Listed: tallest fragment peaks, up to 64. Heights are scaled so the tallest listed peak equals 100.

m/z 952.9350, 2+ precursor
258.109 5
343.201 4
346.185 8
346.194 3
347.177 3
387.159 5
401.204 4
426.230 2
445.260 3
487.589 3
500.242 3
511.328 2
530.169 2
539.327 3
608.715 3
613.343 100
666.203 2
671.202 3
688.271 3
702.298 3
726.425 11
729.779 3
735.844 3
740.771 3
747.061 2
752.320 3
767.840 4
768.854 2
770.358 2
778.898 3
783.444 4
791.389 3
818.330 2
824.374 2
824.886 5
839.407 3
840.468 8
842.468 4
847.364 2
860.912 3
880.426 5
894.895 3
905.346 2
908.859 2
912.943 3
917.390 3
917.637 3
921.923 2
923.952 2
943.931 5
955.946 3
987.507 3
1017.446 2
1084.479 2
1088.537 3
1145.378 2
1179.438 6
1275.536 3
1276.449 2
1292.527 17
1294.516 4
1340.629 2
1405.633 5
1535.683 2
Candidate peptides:
#1 GEAIESDDTM(+15.99)GGIPAVNGR (prob. 99%)
Modified residues: oxidation on M10
Formula: C76H125N23O32S
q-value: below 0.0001
Source protein: Phosphatidylinositol 4-phosphate 5-kinase type-1 gamma (PIP5K1C, O60331)
Taxon: Homo sapiens
Observed mass: 1903.855 Da
Residues whose order the peaks leave open: G1-A3, S6-D7, P14-A15, N17-R19
Fragment assignments: {"b3": 258.11, "y3": 346.19, "int. AIES": 401.20, "y4": 445.26, "b5": 500.24, "y6": 613.34, "b7": 702.30, "y7": 726.43, "y15-CH4SO++": 735.84, "y15++": 767.84, "y8": 783.44, "y16++": 824.37, "y9": 840.47, "prec-H2O++": 943.93, "y10": 987.51, "y11": 1088.54, "b12": 1179.44, "b13": 1292.53, "y14": 1405.63}

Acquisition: Species of origin: Homo sapiens. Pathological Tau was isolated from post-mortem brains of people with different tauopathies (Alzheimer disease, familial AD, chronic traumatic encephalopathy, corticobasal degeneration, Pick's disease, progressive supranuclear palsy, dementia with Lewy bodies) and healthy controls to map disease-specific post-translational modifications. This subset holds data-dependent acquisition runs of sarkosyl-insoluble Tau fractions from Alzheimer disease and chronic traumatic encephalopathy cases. Conditions of this sample: material: cerebral cortex; clinical group: chronic traumatic encephalopathy; extract: sarkosyl-insoluble fraction. Cleaved with trypsin. Note that the instrument was timsTOF Pro.